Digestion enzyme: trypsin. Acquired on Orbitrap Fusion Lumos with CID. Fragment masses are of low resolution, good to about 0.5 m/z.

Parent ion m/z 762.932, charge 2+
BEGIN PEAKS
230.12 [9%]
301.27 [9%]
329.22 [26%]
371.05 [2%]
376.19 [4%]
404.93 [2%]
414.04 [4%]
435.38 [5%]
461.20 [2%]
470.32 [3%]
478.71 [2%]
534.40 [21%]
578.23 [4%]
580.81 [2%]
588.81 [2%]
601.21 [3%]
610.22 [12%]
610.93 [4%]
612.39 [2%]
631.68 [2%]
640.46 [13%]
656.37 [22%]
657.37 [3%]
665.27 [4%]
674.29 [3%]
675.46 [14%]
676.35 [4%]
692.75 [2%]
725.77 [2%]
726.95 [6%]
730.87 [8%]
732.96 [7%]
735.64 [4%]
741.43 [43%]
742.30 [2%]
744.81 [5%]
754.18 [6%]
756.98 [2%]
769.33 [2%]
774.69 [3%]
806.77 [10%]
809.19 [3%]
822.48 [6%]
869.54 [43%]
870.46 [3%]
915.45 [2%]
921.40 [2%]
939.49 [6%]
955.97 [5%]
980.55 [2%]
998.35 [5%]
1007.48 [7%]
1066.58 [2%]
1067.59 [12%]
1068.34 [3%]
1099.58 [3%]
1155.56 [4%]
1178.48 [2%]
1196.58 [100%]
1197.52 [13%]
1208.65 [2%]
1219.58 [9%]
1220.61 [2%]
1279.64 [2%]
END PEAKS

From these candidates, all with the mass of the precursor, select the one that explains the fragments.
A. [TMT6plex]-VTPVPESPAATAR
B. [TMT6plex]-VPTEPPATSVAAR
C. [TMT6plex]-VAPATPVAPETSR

The answer is B, [TMT6plex]-VPTEPPATSVAAR. Matched b and y ions by option: 6 for A, 11 for B and 3 for C.

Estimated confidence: confident
Peaks accounted for: 1196.58 [y12], 869.54 [y9], 329.22 [b1], 656.37 [b4], 675.46 [y7], 1197.52 [y12 isotope], 301.27 [a1], 822.48 [a6], 435.38 [y9++], 676.35 [y7 isotope], 870.46 [y9 isotope], 1099.58 [y11], 1208.65 [b10], 980.55 [y10-H2O], 1279.64 [b11], 921.40 [b7]